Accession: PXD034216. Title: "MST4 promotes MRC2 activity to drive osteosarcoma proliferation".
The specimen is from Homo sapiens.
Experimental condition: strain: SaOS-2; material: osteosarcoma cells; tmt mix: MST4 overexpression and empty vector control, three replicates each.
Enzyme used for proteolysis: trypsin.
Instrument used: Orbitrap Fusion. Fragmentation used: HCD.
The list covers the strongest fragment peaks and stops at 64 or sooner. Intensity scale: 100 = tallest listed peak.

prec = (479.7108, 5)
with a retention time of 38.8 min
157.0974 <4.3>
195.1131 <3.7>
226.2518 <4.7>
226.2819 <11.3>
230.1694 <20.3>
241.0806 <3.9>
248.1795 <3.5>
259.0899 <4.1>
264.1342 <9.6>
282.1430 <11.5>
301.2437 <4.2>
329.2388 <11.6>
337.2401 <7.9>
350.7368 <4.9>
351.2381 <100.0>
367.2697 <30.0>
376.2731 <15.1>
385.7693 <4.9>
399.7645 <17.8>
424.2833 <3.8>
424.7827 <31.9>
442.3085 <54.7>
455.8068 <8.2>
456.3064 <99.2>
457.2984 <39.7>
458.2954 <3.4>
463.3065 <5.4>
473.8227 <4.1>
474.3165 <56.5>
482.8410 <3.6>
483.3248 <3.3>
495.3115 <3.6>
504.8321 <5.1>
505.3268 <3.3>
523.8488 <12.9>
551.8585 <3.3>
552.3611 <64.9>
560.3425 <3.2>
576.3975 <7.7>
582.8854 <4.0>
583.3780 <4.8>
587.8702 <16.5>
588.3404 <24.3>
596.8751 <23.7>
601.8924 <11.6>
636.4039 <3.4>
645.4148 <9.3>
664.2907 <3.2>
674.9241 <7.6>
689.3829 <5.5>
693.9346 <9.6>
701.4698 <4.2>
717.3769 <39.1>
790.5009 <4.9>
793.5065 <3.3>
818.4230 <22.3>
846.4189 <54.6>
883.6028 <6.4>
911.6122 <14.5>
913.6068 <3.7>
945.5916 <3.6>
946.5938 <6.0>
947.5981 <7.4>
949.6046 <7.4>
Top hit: (tmt)-K(tmt)NPLPPSVGVVDK(tmt)K(tmt), confident, 99%
Mods: a TMT 6/10/11-plex tag on the N-terminus, a TMT 6/10/11-plex tag on K1, a TMT 6/10/11-plex tag on K13 and a TMT 6/10/11-plex tag on K14
Formula: C99[13C]16H196N22[15N]4O27
Precursor error: -0.2 ppm
Backbone bonds with an ion: 12 of 13
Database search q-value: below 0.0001
Protein: SERPINE1 mRNA-binding protein 1 (SERBP1, Q8NC51)
Location: 79-92
Residues the ladder does not order: K1-N2
Peaks accounted for: 157.0974 internal VG, 195.1131 internal PP, 230.1694 intact tag, 264.1342 internal PPS-H2O, 282.1430 internal PPS, 351.2381 b_2²⁺, 367.2697 y_2²⁺, 376.2731 y_1, 399.7645 b_3²⁺, 424.7827 y_3²⁺, 456.3064 b_4²⁺, 474.3165 y_4²⁺, 495.3115 y_10³⁺, 504.8321 b_5²⁺, 523.8488 y_5²⁺, 552.3611 y_6²⁺, 587.8702 b_7-H2O²⁺, 596.8751 b_7²⁺, 601.8924 y_7²⁺, 636.4039 y_8-H2O²⁺, 645.4148 y_8²⁺, 674.9241 b_9²⁺, 693.9346 y_9²⁺, 701.4698 b_2, 911.6122 b_4